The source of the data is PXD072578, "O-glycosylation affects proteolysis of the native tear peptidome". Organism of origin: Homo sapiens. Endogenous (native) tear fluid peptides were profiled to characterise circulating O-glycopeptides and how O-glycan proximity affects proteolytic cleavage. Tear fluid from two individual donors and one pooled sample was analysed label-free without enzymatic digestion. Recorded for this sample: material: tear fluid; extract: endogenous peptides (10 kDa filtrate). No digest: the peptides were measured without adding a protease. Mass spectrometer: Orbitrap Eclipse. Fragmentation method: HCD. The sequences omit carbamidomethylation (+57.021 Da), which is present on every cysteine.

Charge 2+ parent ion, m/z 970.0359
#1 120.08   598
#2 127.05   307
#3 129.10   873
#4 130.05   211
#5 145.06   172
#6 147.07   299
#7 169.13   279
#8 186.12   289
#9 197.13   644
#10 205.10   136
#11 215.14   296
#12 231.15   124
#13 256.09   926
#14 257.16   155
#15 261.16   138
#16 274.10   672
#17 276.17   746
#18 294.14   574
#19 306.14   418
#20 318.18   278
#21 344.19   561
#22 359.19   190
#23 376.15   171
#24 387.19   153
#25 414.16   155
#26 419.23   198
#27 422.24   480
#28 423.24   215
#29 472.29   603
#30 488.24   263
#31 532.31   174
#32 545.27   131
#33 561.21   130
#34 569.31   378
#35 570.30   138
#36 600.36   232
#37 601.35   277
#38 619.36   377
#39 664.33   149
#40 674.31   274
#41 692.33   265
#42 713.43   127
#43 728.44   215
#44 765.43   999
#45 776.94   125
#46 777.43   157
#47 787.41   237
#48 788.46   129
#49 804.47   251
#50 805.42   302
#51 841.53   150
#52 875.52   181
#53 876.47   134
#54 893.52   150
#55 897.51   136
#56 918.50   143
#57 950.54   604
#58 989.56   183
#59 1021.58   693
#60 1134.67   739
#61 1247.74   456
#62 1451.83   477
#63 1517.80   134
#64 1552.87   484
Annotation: 120.08 [imm F], 127.05 [b2-H2O], 130.05 [y1-NH3], 145.06 [b2], 147.07 [y1], 169.13 [int PV-CO], 186.12 [int GK], 197.13 [int PV], 205.10 [int GF], 215.14 [int IT], 256.09 [b3-H2O], 257.16 [int AGK], 274.10 [b3], 276.17 [int FK], 294.14 [y2], 306.14 [int TGF], 318.18 [int GFL], 344.19 [int PVF], 359.19 [a4], 387.19 [b4], 419.23 [int ITGF], 422.24 [y3], 423.24 [int FKF], 472.29 [int KPVF], 488.24 [b5], 569.31 [y4], 619.36 [int PVFKF], 664.33 [a7], 674.31 [b7-H2O], 692.33 [b7], 765.43 [y6], 776.94 [y14²⁺], 777.43 [y14²⁺ M+1], 787.41 [b8-H2O], 805.42 [b8], 893.52 [y7], 918.50 [b9], 950.54 [y8], 1021.58 [y9], 1134.67 [y10], 1247.74 [y11], 1451.83 [y13], 1552.87 [y14]
Candidate peptides:
1) GSEITGFLLAGKPVFKFQ (confidence 99%)
Formula: C93H143N21O24; Calculated mass: 1938.0615 Da; Precursor error: -2.2 ppm; Bond coverage: 14 of 17; Species: Homo sapiens